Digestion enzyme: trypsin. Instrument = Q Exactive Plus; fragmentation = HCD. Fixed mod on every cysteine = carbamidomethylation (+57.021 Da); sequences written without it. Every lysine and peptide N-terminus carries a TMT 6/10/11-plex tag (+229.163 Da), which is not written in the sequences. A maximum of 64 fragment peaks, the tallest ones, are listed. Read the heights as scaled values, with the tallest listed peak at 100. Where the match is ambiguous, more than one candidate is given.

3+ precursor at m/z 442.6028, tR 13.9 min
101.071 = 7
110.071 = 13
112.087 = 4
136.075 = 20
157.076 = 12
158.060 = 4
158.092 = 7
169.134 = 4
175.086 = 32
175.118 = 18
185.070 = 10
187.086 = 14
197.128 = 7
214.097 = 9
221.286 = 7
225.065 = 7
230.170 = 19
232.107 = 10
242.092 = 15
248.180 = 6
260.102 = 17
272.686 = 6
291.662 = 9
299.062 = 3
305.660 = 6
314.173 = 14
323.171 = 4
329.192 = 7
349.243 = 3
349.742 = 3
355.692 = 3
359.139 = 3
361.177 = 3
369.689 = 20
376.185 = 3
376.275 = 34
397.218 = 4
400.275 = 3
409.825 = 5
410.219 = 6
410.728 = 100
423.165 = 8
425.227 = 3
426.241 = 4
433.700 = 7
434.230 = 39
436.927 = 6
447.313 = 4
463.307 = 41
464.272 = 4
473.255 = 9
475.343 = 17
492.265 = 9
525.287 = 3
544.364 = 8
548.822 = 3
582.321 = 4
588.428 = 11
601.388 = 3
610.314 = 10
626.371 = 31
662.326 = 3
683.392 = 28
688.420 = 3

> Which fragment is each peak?
376.275 -> y1 +K, 475.343 -> y2 +V, 588.428 -> y3 +L, 473.255 -> b2 +EN, 610.314 -> b3 +H, 305.660 -> b3(2+), 369.689 -> b4(2+) +Q, 361.177 -> b4-NH3(2+), 582.321 -> a3, 436.927 -> precursor-NH3(3+), 101.071 -> imm Q, 110.071 -> imm H, 230.170 -> whole tag

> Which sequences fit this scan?
  ENHQLVK (95%)

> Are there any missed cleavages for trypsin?
The peptide contains none.

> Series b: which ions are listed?
b2, b3 and b4.

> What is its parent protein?
Large ribosomal subunit protein bL17 (rplQ, A0ABX6NBQ7), residues 71 to 77.